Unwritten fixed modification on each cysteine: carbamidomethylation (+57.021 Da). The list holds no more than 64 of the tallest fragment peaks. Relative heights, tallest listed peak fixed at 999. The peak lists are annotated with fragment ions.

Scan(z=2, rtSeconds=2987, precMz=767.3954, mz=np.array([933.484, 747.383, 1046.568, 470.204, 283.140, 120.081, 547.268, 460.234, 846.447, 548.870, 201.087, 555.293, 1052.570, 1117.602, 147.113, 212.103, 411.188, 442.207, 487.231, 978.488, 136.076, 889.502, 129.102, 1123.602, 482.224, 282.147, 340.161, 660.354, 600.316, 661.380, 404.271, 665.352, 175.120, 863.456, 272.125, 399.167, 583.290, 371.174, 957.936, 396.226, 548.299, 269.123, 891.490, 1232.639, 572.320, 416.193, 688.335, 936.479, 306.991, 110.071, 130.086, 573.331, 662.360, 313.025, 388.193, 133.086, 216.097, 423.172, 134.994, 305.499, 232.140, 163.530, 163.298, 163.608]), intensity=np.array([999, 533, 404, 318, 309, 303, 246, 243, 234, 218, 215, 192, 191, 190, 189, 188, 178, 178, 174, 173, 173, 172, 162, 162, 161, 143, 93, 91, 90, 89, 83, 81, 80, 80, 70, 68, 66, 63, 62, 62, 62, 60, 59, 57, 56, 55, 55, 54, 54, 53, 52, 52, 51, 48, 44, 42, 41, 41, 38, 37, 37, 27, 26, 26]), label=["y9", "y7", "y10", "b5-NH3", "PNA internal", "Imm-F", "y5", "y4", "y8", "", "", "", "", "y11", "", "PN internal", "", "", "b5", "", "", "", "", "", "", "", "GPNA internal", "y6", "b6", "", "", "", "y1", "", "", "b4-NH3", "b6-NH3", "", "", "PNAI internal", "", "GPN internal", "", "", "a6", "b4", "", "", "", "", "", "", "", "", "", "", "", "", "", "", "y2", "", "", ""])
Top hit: FGPNAISVSLSPMGR selected as M+1
Assignment confidence: 0.90
Modified residues: none; Molecular formula: C67H109N19O20S; Explained intensity: 55%; Cleavages seen: 10 of 14; Species: Homo sapiens; Residues the ladder does not order: F1-N4, P12-M13

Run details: Species of origin: Homo sapiens. Enzymatic digestion was performed using trypsin. Tandem mass spectra were obtained by HCD.